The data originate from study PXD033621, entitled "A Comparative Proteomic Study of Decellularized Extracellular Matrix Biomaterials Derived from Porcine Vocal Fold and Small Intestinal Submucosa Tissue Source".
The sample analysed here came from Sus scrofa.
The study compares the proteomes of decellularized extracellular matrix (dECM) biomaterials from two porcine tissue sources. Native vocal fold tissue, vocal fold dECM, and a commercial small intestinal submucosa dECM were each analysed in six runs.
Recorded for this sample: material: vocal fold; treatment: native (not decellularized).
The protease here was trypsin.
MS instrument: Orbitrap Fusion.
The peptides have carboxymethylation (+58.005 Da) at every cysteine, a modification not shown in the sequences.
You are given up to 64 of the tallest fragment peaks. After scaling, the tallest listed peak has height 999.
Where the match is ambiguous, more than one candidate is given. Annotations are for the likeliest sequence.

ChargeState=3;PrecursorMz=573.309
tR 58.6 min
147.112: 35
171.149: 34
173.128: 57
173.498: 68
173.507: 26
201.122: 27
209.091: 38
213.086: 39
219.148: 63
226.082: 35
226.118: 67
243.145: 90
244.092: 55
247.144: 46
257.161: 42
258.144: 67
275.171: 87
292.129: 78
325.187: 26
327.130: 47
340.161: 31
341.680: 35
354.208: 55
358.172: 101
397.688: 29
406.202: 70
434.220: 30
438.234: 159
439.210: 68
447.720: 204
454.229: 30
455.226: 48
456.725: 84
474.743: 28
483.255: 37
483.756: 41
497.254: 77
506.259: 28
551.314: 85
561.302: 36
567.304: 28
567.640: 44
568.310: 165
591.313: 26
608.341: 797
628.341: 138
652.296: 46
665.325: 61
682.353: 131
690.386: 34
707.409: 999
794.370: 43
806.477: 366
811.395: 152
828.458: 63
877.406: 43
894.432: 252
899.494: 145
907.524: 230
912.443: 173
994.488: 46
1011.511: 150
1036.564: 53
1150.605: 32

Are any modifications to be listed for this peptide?
Modifications to report: none.

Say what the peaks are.
147.11: y1
173.13: internal-TV-CO
201.12: internal-TV
213.09: internal-DP
226.08: internal-NE-H2O
226.12: b2-NH3
243.15: b2
244.09: internal-NE
257.16: y2-H2O
258.14: y2-NH3
275.17: y2
292.13: internal-YQ
325.19: internal-PLN
340.16: b3-H2O
341.68: b6++
354.21: y6++
358.17: b3
397.69: b7-NH3++
406.20: b7++
438.23: y3
447.72: b8-H2O++
454.23: internal-PLNE
455.23: b4
456.73: b8++
497.25: b9-H2O++
506.26: b9++
551.31: y4
567.30: precursor-H2O+++
567.64: precursor-H2O+++ 13C
568.31: b5
591.31: y5-NH3
608.34: y5
665.33: b6-NH3
682.35: b6
690.39: y6-NH3
707.41: y6
794.37: b7-NH3
806.48: y7
811.40: b7
894.43: b8-H2O
907.52: y8
912.44: b8
994.49: b9-NH3
1011.51: b9
1036.56: y9
1150.61: y10

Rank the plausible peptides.
1) NKDPLNETVVGLYQK (99%)